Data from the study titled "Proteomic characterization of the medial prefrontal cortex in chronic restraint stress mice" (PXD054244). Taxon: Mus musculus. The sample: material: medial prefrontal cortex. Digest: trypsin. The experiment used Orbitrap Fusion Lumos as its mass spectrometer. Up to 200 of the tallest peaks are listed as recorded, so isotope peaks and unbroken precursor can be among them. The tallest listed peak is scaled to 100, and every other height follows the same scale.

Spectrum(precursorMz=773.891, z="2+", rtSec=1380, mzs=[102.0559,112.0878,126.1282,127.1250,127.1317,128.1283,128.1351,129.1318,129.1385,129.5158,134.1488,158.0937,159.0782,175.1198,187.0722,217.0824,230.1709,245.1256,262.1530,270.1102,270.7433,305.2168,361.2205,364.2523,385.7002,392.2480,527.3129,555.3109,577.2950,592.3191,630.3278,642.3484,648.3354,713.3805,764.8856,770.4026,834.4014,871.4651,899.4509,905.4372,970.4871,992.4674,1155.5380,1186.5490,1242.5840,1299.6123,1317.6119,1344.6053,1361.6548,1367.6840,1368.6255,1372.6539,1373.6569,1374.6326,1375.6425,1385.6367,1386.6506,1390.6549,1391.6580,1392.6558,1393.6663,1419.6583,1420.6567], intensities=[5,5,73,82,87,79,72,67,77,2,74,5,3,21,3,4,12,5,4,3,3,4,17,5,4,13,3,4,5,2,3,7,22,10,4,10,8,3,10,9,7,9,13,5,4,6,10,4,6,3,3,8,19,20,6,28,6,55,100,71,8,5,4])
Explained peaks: 175.1198 (y1) | 262.1530 (y2) | 361.2205 (y3) | 577.2950 (y5) | 648.3354 (y6) | 834.4014 (y8) | 905.4372 (y9) | 992.4674 (y10) | 1155.5380 (y11) | 392.2480 (b1) | 555.3109 (b2) | 642.3484 (b3) | 713.3805 (b4) | 770.4026 (b5) | 899.4509 (b6) | 970.4871 (b7) | 1186.5490 (b9) | 1372.6539 (b11) | 158.0937 (y1-NH3) | 245.1256 (y2-NH3) | 630.3278 (y6-H2O) | 364.2523 (a1) | 527.3129 (a2) | 764.8856 (p-H2O++) | 102.0559 (imm E) | 112.0878 (imm R-NH3) | 305.2168 (whole tag) | 126.1282 (reporter ion) | 127.1250 (reporter ion) | 127.1317 (reporter ion) | 128.1283 (reporter ion) | 128.1351 (reporter ion) | 129.1318 (reporter ion) | 129.1385 (reporter ion) | 134.1488 (reporter ion)
Plausible peptides: {"(+304.21)-SYSAGEASEVSR": "confident"}
Backbone bonds with an ion: 10 of 11 | Observed mass: 1545.767 Da | Order not shown by the fragments: S8-E9